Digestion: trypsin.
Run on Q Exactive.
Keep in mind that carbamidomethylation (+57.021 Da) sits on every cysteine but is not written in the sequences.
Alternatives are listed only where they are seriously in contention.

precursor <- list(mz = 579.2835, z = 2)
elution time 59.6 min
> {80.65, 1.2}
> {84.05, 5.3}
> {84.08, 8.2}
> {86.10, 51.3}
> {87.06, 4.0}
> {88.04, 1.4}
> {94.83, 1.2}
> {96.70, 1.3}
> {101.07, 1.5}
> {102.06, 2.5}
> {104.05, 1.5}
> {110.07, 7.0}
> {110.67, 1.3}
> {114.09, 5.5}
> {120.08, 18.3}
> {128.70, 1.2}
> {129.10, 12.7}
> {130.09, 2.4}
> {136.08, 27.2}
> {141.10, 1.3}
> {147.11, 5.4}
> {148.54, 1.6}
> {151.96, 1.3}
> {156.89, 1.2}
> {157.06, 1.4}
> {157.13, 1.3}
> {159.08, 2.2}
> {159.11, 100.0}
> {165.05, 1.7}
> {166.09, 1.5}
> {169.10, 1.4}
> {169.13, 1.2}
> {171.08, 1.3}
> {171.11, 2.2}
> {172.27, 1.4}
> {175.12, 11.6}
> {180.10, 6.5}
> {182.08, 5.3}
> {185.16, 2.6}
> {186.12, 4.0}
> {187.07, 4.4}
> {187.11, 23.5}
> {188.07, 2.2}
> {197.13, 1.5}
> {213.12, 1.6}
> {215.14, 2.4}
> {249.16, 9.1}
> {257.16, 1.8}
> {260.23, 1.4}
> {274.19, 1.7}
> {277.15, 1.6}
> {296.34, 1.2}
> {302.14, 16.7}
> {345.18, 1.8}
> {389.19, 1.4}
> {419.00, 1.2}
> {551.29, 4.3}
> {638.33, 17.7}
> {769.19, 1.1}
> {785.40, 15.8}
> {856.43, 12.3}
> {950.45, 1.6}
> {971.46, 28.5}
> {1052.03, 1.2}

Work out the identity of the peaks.
87.06 -> imm. N | 88.04 -> imm. D | 120.08 -> imm. F | 136.08 -> imm. Y | 159.08 -> internal DA-CO | 159.11 -> a2 | 169.10 -> b2-H2O | 175.12 -> y1 | 187.07 -> internal DA | 187.11 -> b2 | 257.16 -> y2-NH3 | 274.19 -> y2 | 302.14 -> b3 | 551.29 -> y4 | 638.33 -> y5 | 785.40 -> y6 | 856.43 -> y7 | 971.46 -> y8

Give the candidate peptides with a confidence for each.
SVDAFSNYVR
Probability: 99%
Also possible: none

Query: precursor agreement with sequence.
Theoretical m/z = 579.2829, thus error = +1.0 ppm.

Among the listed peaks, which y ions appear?
y1, y2, y4, y5, y6, y7 and y8.

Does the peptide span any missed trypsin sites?
None were missed.